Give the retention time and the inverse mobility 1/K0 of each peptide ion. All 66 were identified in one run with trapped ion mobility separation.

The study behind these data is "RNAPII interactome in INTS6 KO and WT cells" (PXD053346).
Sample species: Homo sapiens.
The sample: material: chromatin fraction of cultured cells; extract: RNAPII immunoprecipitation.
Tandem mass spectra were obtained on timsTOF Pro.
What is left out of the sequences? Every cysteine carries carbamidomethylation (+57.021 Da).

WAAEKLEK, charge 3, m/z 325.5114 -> 1/K0 0.658, RT 11.9 min
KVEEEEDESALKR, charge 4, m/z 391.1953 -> 1/K0 0.719, RT 8.2 min
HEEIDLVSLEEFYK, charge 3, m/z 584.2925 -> 1/K0 0.859, RT 35.5 min
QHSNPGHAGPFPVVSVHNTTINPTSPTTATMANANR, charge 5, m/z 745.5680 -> 1/K0 0.981, RT 22.3 min
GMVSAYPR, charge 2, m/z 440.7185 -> 1/K0 0.780, RT 13.8 min
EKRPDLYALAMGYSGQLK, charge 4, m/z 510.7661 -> 1/K0 0.814, RT 30.4 min
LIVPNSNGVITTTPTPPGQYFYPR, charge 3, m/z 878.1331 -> 1/K0 0.987, RT 34.7 min
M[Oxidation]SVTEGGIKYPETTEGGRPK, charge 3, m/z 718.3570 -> 1/K0 0.934, RT 13.5 min
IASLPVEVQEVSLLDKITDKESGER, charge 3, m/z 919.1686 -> 1/K0 1.019, RT 36.3 min
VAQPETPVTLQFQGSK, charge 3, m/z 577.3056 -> 1/K0 0.817, RT 25.2 min
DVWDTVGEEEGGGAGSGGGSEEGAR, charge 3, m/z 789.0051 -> 1/K0 1.020, RT 23.9 min
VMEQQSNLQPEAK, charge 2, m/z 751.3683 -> 1/K0 0.988, RT 12.1 min
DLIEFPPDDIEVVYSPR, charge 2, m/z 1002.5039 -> 1/K0 1.184, RT 41.5 min
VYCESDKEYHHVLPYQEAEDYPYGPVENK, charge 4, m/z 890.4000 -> 1/K0 0.899, RT 22.1 min
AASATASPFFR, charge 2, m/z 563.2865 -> 1/K0 0.859, RT 22.4 min
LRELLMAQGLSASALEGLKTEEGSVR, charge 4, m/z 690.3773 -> 1/K0 0.934, RT 34.0 min
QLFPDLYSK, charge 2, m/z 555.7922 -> 1/K0 0.874, RT 29.7 min
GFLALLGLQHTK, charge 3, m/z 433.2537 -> 1/K0 0.780, RT 34.9 min
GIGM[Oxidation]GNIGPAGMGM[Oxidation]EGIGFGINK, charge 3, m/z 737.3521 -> 1/K0 0.955, RT 31.3 min
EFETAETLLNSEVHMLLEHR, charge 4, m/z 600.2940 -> 1/K0 0.852, RT 42.6 min
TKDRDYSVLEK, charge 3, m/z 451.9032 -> 1/K0 0.751, RT 10.2 min
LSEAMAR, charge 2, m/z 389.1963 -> 1/K0 0.735, RT 9.3 min
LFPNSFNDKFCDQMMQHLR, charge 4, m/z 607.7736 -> 1/K0 0.834, RT 30.7 min
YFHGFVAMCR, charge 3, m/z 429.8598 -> 1/K0 0.732, RT 22.2 min
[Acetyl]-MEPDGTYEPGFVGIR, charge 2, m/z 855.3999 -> 1/K0 1.042, RT 36.1 min
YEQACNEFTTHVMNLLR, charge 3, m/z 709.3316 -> 1/K0 0.876, RT 34.3 min
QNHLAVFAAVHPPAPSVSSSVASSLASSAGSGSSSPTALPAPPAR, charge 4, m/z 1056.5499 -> 1/K0 1.055, RT 31.9 min
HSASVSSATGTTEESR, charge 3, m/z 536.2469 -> 1/K0 0.843, RT 6.6 min
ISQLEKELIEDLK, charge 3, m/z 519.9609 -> 1/K0 0.811, RT 32.9 min
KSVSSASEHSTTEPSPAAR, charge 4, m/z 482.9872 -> 1/K0 0.810, RT 6.2 min
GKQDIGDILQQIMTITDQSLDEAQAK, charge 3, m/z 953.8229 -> 1/K0 1.006, RT 42.9 min
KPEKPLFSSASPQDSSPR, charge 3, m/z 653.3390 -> 1/K0 0.856, RT 12.7 min
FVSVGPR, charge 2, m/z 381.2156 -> 1/K0 0.711, RT 14.3 min
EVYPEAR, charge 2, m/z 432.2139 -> 1/K0 0.792, RT 10.1 min
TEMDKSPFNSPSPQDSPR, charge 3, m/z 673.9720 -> 1/K0 0.835, RT 16.4 min
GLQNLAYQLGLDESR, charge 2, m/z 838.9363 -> 1/K0 1.033, RT 35.0 min
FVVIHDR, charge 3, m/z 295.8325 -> 1/K0 0.683, RT 13.1 min
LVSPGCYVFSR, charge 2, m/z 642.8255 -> 1/K0 0.905, RT 26.8 min
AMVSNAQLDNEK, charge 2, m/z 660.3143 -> 1/K0 0.920, RT 13.0 min
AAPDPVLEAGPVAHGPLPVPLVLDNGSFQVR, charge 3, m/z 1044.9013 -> 1/K0 1.098, RT 42.0 min
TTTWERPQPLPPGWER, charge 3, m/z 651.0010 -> 1/K0 0.935, RT 24.2 min
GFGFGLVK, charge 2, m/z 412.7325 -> 1/K0 0.762, RT 29.4 min
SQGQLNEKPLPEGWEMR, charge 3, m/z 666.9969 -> 1/K0 0.846, RT 23.1 min
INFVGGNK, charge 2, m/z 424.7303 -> 1/K0 0.741, RT 15.3 min
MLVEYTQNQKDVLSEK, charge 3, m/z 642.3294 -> 1/K0 0.883, RT 20.3 min
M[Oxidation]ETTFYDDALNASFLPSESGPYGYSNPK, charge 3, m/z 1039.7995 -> 1/K0 1.003, RT 37.6 min
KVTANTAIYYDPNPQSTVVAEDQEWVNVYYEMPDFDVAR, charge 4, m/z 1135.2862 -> 1/K0 1.022, RT 42.0 min
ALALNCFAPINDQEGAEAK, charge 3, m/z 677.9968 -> 1/K0 0.871, RT 30.5 min
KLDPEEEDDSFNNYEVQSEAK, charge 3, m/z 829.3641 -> 1/K0 0.928, RT 20.0 min
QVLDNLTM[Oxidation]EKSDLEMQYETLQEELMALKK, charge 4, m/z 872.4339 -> 1/K0 1.040, RT 42.2 min
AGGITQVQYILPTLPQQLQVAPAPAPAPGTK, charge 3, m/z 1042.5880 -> 1/K0 1.088, RT 41.8 min
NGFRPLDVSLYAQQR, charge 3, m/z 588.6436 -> 1/K0 0.869, RT 27.5 min
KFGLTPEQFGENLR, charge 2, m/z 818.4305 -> 1/K0 1.043, RT 26.9 min
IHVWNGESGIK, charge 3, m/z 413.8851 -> 1/K0 0.762, RT 16.8 min
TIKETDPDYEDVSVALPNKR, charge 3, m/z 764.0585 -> 1/K0 1.010, RT 20.4 min
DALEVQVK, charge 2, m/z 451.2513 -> 1/K0 0.776, RT 17.0 min
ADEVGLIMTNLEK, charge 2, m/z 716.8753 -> 1/K0 1.010, RT 34.0 min
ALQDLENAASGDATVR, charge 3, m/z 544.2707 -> 1/K0 0.833, RT 22.6 min
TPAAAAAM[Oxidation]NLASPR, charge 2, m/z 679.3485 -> 1/K0 0.912, RT 15.9 min
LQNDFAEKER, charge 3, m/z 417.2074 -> 1/K0 0.739, RT 10.3 min
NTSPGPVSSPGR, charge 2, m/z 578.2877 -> 1/K0 0.828, RT 9.0 min
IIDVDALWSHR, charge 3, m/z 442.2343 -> 1/K0 0.772, RT 31.4 min
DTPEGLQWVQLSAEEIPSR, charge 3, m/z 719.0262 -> 1/K0 0.880, RT 39.1 min
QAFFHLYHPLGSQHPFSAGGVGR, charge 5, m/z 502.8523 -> 1/K0 0.836, RT 25.6 min
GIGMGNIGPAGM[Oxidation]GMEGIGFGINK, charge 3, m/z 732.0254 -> 1/K0 0.962, RT 34.6 min
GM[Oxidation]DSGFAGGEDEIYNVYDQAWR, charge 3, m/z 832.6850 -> 1/K0 0.934, RT 35.7 min